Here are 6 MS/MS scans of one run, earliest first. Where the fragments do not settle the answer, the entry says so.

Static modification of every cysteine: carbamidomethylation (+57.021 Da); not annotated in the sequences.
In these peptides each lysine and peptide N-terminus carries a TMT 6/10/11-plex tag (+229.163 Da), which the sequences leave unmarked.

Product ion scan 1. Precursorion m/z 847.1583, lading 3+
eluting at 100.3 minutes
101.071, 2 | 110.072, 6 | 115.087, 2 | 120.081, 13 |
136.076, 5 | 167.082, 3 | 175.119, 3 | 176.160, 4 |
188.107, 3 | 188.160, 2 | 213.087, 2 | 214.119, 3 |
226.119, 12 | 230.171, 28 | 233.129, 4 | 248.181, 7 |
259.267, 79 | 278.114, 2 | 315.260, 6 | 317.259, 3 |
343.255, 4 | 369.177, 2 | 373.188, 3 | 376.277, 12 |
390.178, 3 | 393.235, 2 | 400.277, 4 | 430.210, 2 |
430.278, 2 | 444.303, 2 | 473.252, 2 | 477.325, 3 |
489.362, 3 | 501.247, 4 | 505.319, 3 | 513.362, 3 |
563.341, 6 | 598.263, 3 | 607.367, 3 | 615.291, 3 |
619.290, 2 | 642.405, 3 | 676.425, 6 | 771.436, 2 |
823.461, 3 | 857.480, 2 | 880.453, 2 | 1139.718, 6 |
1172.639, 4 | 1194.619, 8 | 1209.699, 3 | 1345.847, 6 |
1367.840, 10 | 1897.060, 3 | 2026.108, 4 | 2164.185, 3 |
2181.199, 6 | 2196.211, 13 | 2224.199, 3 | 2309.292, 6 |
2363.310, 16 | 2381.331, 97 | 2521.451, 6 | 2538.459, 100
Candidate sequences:
- IGIEQSLSDVEAALKEK, carrying a sodium ion in place of a proton (+21.982 Da) at an undetermined site (confidence 40%)
Labelled peaks:
101.071, 2 [imm(Q)] | 110.072, 6 [unassigned] | 115.087, 2 [unassigned] | 120.081, 13 [unassigned] |
136.076, 5 [unassigned] | 167.082, 3 [unassigned] | 175.119, 3 [unassigned] | 176.160, 4 [unassigned] |
188.107, 3 [unassigned] | 188.160, 2 [unassigned] | 213.087, 2 [unassigned] | 214.119, 3 [unassigned] |
226.119, 12 [unassigned] | 230.171, 28 [whole tag] | 233.129, 4 [unassigned] | 248.181, 7 [unassigned] |
259.267, 79 [unassigned] | 278.114, 2 [unassigned] | 315.260, 6 [a1] | 317.259, 3 [unassigned] |
343.255, 4 [b1] | 369.177, 2 [unassigned] | 373.188, 3 [unassigned] | 376.277, 12 [y1] |
390.178, 3 [unassigned] | 393.235, 2 [unassigned] | 400.277, 4 [b2] | 430.210, 2 [unassigned] |
430.278, 2 [unassigned] | 444.303, 2 [unassigned] | 473.252, 2 [unassigned] | 477.325, 3 [unassigned] |
489.362, 3 [unassigned] | 501.247, 4 [unassigned] | 505.319, 3 [y2] | 513.362, 3 [b3] |
563.341, 6 [unassigned] | 598.263, 3 [unassigned] | 607.367, 3 [unassigned] | 615.291, 3 [unassigned] |
619.290, 2 [unassigned] | 642.405, 3 [b4] | 676.425, 6 [unassigned] | 771.436, 2 [unassigned] |
823.461, 3 [unassigned] | 857.480, 2 [unassigned] | 880.453, 2 [unassigned] | 1139.718, 6 [unassigned] |
1172.639, 4 [b9] | 1194.619, 8 [unassigned] | 1209.699, 3 [unassigned] | 1345.847, 6 [unassigned] |
1367.840, 10 [y8] | 1897.060, 3 [unassigned] | 2026.108, 4 [unassigned] | 2164.185, 3 [b16] |
2181.199, 6 [unassigned] | 2196.211, 13 [unassigned] | 2224.199, 3 [unassigned] | 2309.292, 6 [unassigned] |
2363.310, 16 [unassigned] | 2381.331, 97 [unassigned] | 2521.451, 6 [unassigned] | 2538.459, 100 [unassigned]

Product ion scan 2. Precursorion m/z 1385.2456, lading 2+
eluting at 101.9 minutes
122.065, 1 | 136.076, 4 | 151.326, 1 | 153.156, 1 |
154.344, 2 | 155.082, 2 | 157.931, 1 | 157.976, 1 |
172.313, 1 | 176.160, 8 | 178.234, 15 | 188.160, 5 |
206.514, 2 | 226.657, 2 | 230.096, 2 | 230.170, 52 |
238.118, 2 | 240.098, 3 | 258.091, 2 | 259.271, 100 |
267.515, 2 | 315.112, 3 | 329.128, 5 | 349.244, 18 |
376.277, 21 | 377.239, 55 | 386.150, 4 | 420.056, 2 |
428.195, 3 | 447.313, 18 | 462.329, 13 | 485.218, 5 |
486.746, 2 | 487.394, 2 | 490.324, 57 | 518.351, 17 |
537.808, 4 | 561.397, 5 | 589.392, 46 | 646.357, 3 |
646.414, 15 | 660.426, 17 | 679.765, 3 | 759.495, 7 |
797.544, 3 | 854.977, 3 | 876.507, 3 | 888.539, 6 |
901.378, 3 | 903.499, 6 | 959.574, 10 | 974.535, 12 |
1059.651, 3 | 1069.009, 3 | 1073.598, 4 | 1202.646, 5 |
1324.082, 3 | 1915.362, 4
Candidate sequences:
- FIVGPCAVESYEQVAEVAAAAK isolated at M+2 (confidence 98%)
Matched intensity: 68%
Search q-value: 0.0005
Labelled peaks:
122.065, 1 [unassigned] | 136.076, 4 [imm(Y)] | 151.326, 1 [unassigned] | 153.156, 1 [unassigned] |
154.344, 2 [unassigned] | 155.082, 2 [int GP] | 157.931, 1 [unassigned] | 157.976, 1 [unassigned] |
172.313, 1 [unassigned] | 176.160, 8 [unassigned] | 178.234, 15 [unassigned] | 188.160, 5 [unassigned] |
206.514, 2 [unassigned] | 226.657, 2 [unassigned] | 230.096, 2 [int PC-CO] | 230.170, 52 [whole tag] |
238.118, 2 [unassigned] | 240.098, 3 [unassigned] | 258.091, 2 [int PC] | 259.271, 100 [unassigned] |
267.515, 2 [unassigned] | 315.112, 3 [int GPC] | 329.128, 5 [int PCA] | 349.244, 18 [a1] |
376.277, 21 [y1] | 377.239, 55 [b1] | 386.150, 4 [int GPCA] | 420.056, 2 [unassigned] |
428.195, 3 [int PCAV] | 447.313, 18 [y2] | 462.329, 13 [a2] | 485.218, 5 [unassigned] |
486.746, 2 [unassigned] | 487.394, 2 [unassigned] | 490.324, 57 [b2] | 518.351, 17 [y3] |
537.808, 4 [unassigned] | 561.397, 5 [a3] | 589.392, 46 [b3] | 646.357, 3 [unassigned] |
646.414, 15 [b4] | 660.426, 17 [y5] | 679.765, 3 [unassigned] | 759.495, 7 [y6] |
797.544, 3 [unassigned] | 854.977, 3 [unassigned] | 876.507, 3 [unassigned] | 888.539, 6 [y7] |
901.378, 3 [unassigned] | 903.499, 6 [b6] | 959.574, 10 [y8] | 974.535, 12 [b7] |
1059.651, 3 [unassigned] | 1069.009, 3 [unassigned] | 1073.598, 4 [b8] | 1202.646, 5 [b9] |
1324.082, 3 [unassigned] | 1915.362, 4 [unassigned]

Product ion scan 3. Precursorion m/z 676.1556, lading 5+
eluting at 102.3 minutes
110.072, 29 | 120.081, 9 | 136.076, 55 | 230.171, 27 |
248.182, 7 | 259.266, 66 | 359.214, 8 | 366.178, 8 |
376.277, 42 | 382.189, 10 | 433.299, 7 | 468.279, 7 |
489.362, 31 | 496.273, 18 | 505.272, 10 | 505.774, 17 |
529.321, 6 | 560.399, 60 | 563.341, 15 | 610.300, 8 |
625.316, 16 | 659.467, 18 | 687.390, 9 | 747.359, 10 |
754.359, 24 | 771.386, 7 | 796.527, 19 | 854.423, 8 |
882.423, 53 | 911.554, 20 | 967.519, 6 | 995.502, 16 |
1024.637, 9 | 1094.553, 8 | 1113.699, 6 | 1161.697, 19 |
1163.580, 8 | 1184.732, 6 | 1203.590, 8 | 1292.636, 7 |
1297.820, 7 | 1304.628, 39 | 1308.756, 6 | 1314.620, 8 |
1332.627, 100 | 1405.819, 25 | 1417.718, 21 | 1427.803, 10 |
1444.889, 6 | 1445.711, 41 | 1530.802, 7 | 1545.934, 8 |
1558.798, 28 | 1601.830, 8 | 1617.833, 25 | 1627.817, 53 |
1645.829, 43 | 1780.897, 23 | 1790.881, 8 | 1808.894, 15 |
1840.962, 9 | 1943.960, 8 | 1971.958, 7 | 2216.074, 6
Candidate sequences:
- EHEEQIVSEILSYYPFHIDHVALK and a sodium ion in place of a proton (+21.982 Da), position not fixed by the fragments (confidence 90%)
Labelled peaks:
110.072, 29 [imm(H)] | 120.081, 9 [imm(F)] | 136.076, 55 [imm(Y)] | 230.171, 27 [whole tag] |
248.182, 7 [unassigned] | 259.266, 66 [unassigned] | 359.214, 8 [b1] | 366.178, 8 [int HID] |
376.277, 42 [y1] | 382.189, 10 [int PFH] | 433.299, 7 [unassigned] | 468.279, 7 [a2] |
489.362, 31 [y2] | 496.273, 18 [b2] | 505.272, 10 [unassigned] | 505.774, 17 [unassigned] |
529.321, 6 [unassigned] | 560.399, 60 [y3] | 563.341, 15 [unassigned] | 610.300, 8 [int PFHID] |
625.316, 16 [b3] | 659.467, 18 [y4] | 687.390, 9 [unassigned] | 747.359, 10 [int PFHIDH] |
754.359, 24 [b4] | 771.386, 7 [b11-NH3(2+)] | 796.527, 19 [y5] | 854.423, 8 [a5] |
882.423, 53 [b5] | 911.554, 20 [y6] | 967.519, 6 [unassigned] | 995.502, 16 [b6] |
1024.637, 9 [y7] | 1094.553, 8 [unassigned] | 1113.699, 6 [unassigned] | 1161.697, 19 [y8] |
1163.580, 8 [unassigned] | 1184.732, 6 [unassigned] | 1203.590, 8 [unassigned] | 1292.636, 7 [unassigned] |
1297.820, 7 [unassigned] | 1304.628, 39 [a9] | 1308.756, 6 [y9] | 1314.620, 8 [b9-H2O] |
1332.627, 100 [b9] | 1405.819, 25 [y10] | 1417.718, 21 [a10] | 1427.803, 10 [unassigned] |
1444.889, 6 [unassigned] | 1445.711, 41 [b10] | 1530.802, 7 [a11] | 1545.934, 8 [unassigned] |
1558.798, 28 [b11] | 1601.830, 8 [unassigned] | 1617.833, 25 [a12] | 1627.817, 53 [b12-H2O] |
1645.829, 43 [b12] | 1780.897, 23 [a13] | 1790.881, 8 [b13-H2O] | 1808.894, 15 [b13] |
1840.962, 9 [unassigned] | 1943.960, 8 [a14] | 1971.958, 7 [b14] | 2216.074, 6 [b16]

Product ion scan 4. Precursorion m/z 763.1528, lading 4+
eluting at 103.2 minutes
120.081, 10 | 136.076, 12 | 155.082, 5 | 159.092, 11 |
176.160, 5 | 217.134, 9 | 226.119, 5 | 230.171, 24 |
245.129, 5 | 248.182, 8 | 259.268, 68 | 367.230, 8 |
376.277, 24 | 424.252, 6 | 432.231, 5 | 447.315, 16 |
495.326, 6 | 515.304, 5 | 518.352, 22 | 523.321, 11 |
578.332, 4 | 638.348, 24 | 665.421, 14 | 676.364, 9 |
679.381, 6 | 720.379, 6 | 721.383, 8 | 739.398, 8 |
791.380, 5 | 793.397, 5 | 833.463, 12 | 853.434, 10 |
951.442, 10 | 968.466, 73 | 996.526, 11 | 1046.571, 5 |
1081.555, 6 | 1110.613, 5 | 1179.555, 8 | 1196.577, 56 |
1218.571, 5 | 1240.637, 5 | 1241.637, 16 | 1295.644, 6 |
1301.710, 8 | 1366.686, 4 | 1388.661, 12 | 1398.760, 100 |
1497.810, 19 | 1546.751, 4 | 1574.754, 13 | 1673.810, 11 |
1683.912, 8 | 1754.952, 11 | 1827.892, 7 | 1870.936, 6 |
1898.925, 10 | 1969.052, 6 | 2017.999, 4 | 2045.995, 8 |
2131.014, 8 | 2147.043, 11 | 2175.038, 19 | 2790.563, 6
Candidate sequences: unknown

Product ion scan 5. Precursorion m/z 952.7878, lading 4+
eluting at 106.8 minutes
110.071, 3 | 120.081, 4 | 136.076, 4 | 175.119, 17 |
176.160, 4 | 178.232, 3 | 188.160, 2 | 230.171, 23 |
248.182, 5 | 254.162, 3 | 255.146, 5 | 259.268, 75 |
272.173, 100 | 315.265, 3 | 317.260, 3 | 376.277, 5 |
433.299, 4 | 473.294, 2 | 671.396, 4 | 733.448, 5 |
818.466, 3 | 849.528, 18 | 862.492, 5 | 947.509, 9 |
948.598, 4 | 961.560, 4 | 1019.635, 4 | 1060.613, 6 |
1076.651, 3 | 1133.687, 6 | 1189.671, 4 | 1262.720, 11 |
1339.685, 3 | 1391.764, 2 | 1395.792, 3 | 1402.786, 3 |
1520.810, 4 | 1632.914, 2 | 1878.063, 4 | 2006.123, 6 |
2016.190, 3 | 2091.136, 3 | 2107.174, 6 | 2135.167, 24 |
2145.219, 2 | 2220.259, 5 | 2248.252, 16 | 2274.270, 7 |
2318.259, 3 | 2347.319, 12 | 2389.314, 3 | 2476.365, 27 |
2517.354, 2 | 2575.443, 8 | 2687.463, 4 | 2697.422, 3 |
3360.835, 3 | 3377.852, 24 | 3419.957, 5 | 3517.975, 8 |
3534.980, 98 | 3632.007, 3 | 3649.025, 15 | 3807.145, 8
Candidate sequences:
- ALEQFELYDLAQIQSPVHVFN(deam)GLDDKK isolated at M+2 (confidence 75%)
- ALEQFELYDLAQIQSPVHVFNGLDDKK isolated at M+3 (confidence 5%)
Labelled peaks (best match):
110.071, 3 [imm(H)] | 120.081, 4 [imm(F)] | 136.076, 4 [imm(Y)] | 175.119, 17 [unassigned] |
176.160, 4 [unassigned] | 178.232, 3 [unassigned] | 188.160, 2 [unassigned] | 230.171, 23 [whole tag] |
248.182, 5 [unassigned] | 254.162, 3 [unassigned] | 255.146, 5 [unassigned] | 259.268, 75 [unassigned] |
272.173, 100 [unassigned] | 315.265, 3 [unassigned] | 317.260, 3 [unassigned] | 376.277, 5 [y1] |
433.299, 4 [unassigned] | 473.294, 2 [y4-H2O(2+)] | 671.396, 4 [b4] | 733.448, 5 [unassigned] |
818.466, 3 [b5] | 849.528, 18 [unassigned] | 862.492, 5 [unassigned] | 947.509, 9 [b6] |
948.598, 4 [unassigned] | 961.560, 4 [unassigned] | 1019.635, 4 [unassigned] | 1060.613, 6 [unassigned] |
1076.651, 3 [unassigned] | 1133.687, 6 [unassigned] | 1189.671, 4 [unassigned] | 1262.720, 11 [unassigned] |
1339.685, 3 [unassigned] | 1391.764, 2 [unassigned] | 1395.792, 3 [y8] | 1402.786, 3 [unassigned] |
1520.810, 4 [unassigned] | 1632.914, 2 [unassigned] | 1878.063, 4 [unassigned] | 2006.123, 6 [unassigned] |
2016.190, 3 [unassigned] | 2091.136, 3 [unassigned] | 2107.174, 6 [unassigned] | 2135.167, 24 [unassigned] |
2145.219, 2 [unassigned] | 2220.259, 5 [unassigned] | 2248.252, 16 [unassigned] | 2274.270, 7 [unassigned] |
2318.259, 3 [unassigned] | 2347.319, 12 [unassigned] | 2389.314, 3 [unassigned] | 2476.365, 27 [unassigned] |
2517.354, 2 [unassigned] | 2575.443, 8 [unassigned] | 2687.463, 4 [unassigned] | 2697.422, 3 [unassigned] |
3360.835, 3 [unassigned] | 3377.852, 24 [unassigned] | 3419.957, 5 [unassigned] | 3517.975, 8 [unassigned] |
3534.980, 98 [unassigned] | 3632.007, 3 [unassigned] | 3649.025, 15 [unassigned] | 3807.145, 8 [unassigned]

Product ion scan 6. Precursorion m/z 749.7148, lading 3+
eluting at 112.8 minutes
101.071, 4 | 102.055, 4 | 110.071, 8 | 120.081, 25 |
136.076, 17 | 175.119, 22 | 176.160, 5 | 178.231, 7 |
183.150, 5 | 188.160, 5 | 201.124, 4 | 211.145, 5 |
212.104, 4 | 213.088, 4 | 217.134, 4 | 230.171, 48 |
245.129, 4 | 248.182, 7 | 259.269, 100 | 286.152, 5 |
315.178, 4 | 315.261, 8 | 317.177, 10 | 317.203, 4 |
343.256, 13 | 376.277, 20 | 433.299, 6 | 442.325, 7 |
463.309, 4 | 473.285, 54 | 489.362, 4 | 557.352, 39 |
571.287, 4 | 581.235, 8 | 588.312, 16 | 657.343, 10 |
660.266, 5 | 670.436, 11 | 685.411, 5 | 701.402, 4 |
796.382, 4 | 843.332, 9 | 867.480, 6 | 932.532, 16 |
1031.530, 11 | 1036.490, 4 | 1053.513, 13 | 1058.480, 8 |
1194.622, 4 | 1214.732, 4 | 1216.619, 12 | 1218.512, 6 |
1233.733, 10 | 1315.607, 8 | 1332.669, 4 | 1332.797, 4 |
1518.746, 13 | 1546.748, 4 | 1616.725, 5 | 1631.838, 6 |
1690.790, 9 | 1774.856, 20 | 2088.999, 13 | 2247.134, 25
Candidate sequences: no reliable match

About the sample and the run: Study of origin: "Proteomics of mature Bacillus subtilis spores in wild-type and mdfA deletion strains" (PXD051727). Species of origin: Bacillus subtilis PY79. Recorded for this sample: strain: PY79; material: mature spores; extract: high pH reversed-phase peptide fraction; fraction: 5. enzyme=trypsin. The data come from Orbitrap Fusion.